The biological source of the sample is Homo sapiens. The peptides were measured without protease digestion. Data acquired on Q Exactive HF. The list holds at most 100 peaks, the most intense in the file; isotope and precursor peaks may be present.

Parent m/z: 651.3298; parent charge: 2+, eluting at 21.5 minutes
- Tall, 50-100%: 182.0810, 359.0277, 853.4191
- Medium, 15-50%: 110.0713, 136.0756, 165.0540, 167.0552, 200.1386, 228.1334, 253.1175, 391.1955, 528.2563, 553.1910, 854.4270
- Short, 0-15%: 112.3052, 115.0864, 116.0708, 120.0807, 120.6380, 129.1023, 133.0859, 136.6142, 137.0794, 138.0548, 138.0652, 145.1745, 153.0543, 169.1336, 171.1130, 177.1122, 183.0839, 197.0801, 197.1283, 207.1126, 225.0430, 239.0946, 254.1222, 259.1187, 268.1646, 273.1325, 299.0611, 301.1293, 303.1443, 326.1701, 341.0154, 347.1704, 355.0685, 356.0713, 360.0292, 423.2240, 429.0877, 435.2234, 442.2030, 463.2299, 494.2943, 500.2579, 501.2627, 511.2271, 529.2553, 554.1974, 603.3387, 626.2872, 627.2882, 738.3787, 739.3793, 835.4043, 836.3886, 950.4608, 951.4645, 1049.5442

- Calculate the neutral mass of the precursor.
  1300.645 Da, found by subtracting 1.00728 from the m/z and multiplying the difference by 2.

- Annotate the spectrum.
  182.0810,y1
253.1175,y2
228.1334,b2
391.1955,b3
528.2563,b4
853.4191,b7
950.4608,b8
1049.5442,b9
511.2271,b4-NH3
835.4043,b7-H2O
836.3886,b7-NH3
200.1386,a2
500.2579,a4
169.1336,int(PV-CO)
171.1130,int(VA)
197.1283,int(PV)
268.1646,int(PVA)
273.1325,int(YH-CO)
301.1293,int(YH)
326.1701,int(PLD)
423.2240,int(PLDP)
463.2299,int(HPLD)
110.0713,Imm-H
136.0756,Imm-Y
137.0794,Imm-Y iso1
183.0839,y1 iso1
254.1222,y2 iso1
529.2553,b4 iso1
854.4270,b7 iso1
951.4645,b8 iso1

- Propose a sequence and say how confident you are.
  NIYHPLDPVAY
Probability: 0.99